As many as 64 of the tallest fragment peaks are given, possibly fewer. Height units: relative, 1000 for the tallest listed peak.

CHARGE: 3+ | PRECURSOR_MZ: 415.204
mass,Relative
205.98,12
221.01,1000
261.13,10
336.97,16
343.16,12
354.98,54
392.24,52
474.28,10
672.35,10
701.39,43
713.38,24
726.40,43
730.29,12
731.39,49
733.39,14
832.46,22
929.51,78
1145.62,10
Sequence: DR[Label:13C(6)]PVGGS[Phospho]PGGPR[Label:13C(6)] (prob. 0.60); or none of these (prob. 0.40)
Neutral mass: 1242.590 Da
Peak annotations: 261.13 b2-NH3, 392.24 y4, 474.28 b4, 672.35 y8-H3PO4

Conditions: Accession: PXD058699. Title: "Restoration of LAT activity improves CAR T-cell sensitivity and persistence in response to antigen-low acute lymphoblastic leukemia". Species: Homo sapiens. Enzyme used for proteolysis: trypsin. Spectra were acquired on Q Exactive HF-X. Fragment peaks have been charge-reduced to 1+ wherever their charge could be determined.